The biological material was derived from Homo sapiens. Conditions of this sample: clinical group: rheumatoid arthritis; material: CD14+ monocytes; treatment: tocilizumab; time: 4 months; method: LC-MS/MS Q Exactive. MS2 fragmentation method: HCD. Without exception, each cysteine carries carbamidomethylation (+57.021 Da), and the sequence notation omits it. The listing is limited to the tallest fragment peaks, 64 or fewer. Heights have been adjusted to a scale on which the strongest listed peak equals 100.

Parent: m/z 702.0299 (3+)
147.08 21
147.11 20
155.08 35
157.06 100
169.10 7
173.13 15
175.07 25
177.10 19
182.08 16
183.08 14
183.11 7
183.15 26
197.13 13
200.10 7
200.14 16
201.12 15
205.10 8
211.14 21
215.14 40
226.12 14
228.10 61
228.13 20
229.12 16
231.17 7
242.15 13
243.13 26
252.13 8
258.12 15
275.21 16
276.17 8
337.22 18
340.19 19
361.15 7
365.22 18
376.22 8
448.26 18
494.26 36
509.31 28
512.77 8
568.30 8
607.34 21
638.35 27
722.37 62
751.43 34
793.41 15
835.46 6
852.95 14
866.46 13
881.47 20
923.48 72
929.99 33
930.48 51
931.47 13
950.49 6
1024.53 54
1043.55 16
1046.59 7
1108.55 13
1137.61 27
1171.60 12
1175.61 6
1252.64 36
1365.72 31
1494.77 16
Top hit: SSAPGPLELDLTGDLESFKK, 0.99
PTMs: none | Molecular formula: C93H150N22O33 | Intensity explained: 71% | Protein match: Rho GDP-dissociation inhibitor 1 (ARHGDIA, P52565) | Location: 80-99 | Neutral mass: 2103.068 Da | Order not fixed by the main ion series: P6-L7, S17-F18
Ions assigned:
- 157.06: b2-H2O
- 923.48: y8
- 228.10: b3-H2O
- 1024.53: y9
- 215.14: int LT
- 1252.64: y11
- 494.26: int PGPLE
- 155.08: int PG
- 751.43: y6
- 929.99: y17(2+)
- 1365.72: y12
- 509.31: y4
- 638.35: y5
- 1137.61: y10
- 243.13: int LE
- 183.15: int PL-CO
- 175.07: b2
- 211.14: int PL
- 607.34: int PGPLEL
- 147.08: a2
- 147.11: y1
- 881.47: y16(2+)
- 340.19: int PLE
- 365.22: int PGPL
- 229.12: int LD
- 1494.77: y13
- 275.21: y2
- 201.12: int LD-CO
- 226.12: int APG
- 852.95: y15(2+)
- 197.13: int LT-H2O
- 866.46: y7
- 252.13: int PGP
- 512.77: y9(2+)
- 276.17: int FK
- 568.30: int PLELD
- 376.22: y6(2+)
- 169.10: int AP